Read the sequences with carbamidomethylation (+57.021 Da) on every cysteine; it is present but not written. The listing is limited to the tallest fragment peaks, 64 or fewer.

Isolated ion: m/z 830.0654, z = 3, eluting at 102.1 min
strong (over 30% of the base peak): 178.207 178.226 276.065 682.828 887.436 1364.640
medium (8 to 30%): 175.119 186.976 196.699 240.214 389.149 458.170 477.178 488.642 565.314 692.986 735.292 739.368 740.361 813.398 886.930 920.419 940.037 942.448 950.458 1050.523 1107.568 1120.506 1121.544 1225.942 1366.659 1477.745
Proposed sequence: CDISLQFFLPFSLGKEDGSGDR (prob. 0.90)
Theoretical neutral mass: 2487.1740 Da | Precursor mass error: +0.1 ppm | Share of listed intensity explained: 47% | Bond coverage: 9 of 21 | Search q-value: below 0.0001 | Species: Homo sapiens | Order not shown by the fragments: C1-D2, S4-L5, Q6-F8, P10-F11, S12-L13, G14-K15, E16-D21
Ions assigned: {"175.119": "y1", "276.065": "b2", "389.149": "b3", "458.170": "b4-H2O", "682.828": "y13(2+)", "735.292": "y7", "739.368": "y14(2+)", "920.419": "y9", "950.458": "y17(2+)", "1050.523": "y19(2+)", "1120.506": "y11", "1364.640": "y13", "1477.745": "y14"}

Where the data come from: Material from Homo sapiens was analysed. Sample details: strain: HEK293T; material: cells; genotype: mysterin RING finger and RZ finger mutant (H4014N/H4509A) overexpression; extract: K-ε-GG ubiquitin remnant peptide enrichment. Protein digestion was performed with trypsin. The mass spectrometer used was Orbitrap Fusion Lumos, with HCD as the fragmentation method.